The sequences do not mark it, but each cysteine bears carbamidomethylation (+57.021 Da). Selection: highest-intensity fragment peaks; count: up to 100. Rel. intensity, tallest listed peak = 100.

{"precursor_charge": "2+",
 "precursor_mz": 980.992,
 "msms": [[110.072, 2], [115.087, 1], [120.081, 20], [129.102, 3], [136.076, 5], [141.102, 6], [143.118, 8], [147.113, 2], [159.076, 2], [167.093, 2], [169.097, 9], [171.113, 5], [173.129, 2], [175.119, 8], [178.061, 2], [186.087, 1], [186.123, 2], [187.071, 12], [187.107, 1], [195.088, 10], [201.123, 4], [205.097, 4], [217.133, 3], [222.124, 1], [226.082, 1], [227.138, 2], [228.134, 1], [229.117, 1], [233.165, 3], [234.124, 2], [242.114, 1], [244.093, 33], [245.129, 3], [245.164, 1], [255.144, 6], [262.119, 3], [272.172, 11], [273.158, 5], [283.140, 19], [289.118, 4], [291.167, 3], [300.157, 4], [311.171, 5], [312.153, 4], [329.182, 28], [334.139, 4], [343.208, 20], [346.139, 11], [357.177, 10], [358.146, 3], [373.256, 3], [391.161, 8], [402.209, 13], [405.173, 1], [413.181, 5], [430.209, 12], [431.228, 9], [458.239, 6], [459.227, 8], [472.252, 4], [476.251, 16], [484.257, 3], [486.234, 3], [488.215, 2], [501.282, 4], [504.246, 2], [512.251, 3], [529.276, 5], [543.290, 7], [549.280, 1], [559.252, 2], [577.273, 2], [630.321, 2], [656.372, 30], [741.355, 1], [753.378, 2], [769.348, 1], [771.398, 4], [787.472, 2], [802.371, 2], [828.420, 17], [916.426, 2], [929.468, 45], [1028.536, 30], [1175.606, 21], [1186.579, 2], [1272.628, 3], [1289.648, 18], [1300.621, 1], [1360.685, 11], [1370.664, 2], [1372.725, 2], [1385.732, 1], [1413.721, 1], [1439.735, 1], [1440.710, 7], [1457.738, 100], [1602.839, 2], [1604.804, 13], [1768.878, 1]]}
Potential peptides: {"GEGLFPANFVTGDLAEAPR": "near certain"}
Calculated monoisotopic mass: 1959.9690 Da
Explained intensity: 77%
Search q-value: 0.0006
Order taken from the database: G1-E2
Fragment assignments:
120.081 imm. F
141.102 int. PA-CO
143.118 int. GL-CO
159.076 a2
169.097 int. PA
171.113 int. GL
173.129 int. VT-CO
175.119 y1
186.087 int. AN
187.071 b2
201.123 int. VT
217.133 int. FP-CO
226.082 b3-H2O
229.117 int. DL
234.124 int. NF-CO
244.093 b3
245.129 int. FP
255.144 y2-NH3
262.119 int. NF
272.172 y2
283.140 int. PAN
300.157 int. EGL
329.182 a4
343.208 y3
357.177 b4
430.209 int. FPAN
472.252 y4
476.251 a5
486.234 b5-H2O
504.246 b5
529.276 int. PANFV
543.290 y5
630.321 int. PANFVT
656.372 y6
769.348 b8-NH3
771.398 y7
828.420 y8
916.426 b9-NH3
929.468 y9
1028.536 y10
1175.606 y11
1272.628 y12-NH3
1289.648 y12
1360.685 y13
1439.735 y14-H2O
1440.710 y14-NH3
1457.738 y14
1604.804 y15

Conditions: The study's record names Spodoptera frugiperda and Trichoplusia ni. Conditions of this sample: strain: Sf21; material: cells; extract: tryptic peptides, high pH reversed-phase prefractionated; method: MaxQuant Andromeda peak list, HCD FTMS. The protease here was trypsin. Fragment peaks have been charge-reduced to 1+ wherever their charge could be determined.